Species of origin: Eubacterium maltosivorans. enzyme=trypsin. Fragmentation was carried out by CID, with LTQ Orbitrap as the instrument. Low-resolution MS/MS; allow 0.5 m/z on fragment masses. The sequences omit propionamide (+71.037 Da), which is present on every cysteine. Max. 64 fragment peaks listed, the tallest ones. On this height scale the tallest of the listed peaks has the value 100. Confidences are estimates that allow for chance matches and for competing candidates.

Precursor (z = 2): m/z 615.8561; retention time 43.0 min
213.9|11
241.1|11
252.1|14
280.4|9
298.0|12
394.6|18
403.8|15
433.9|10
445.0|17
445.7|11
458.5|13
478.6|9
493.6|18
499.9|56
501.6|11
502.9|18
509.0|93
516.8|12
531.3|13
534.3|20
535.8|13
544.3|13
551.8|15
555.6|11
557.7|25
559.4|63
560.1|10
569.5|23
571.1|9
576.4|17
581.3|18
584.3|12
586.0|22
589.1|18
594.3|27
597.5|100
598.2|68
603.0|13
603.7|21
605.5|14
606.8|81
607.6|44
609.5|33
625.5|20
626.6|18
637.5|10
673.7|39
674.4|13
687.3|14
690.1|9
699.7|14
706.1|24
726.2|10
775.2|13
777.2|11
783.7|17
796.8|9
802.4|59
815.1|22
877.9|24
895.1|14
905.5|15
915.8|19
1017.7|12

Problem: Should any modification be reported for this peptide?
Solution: No, nothing to report.

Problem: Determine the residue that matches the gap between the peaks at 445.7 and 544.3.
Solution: Gap: 98.6 | Match: valine (V) | Residue mass: 99.1

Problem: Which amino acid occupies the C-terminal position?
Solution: Arginine, i.e. R.

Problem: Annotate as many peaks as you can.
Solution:
- y4, 445.7
- y5 +V, 544.3
- y6 +E, 673.7
- y7 +E, 802.4
- y8 +L, 915.8
- y8++, 458.5
- y9++ +T, 509.0
- y10++ +T, 559.4
- prec-H2O++, 606.8

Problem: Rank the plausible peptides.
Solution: LTTLEEVAAKR [0.99]

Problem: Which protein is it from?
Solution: Small ribosomal subunit protein uS5 (rpsE, A0A4P9CAI4), residues 149 to 159.

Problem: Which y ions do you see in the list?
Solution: y4, y5, y6, y7, y8, y9 and y10.

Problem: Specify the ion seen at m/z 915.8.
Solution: You are looking at y8 at m/z 915.8, which corresponds to the last 8 residues (LEEVAAKR), charge 1+.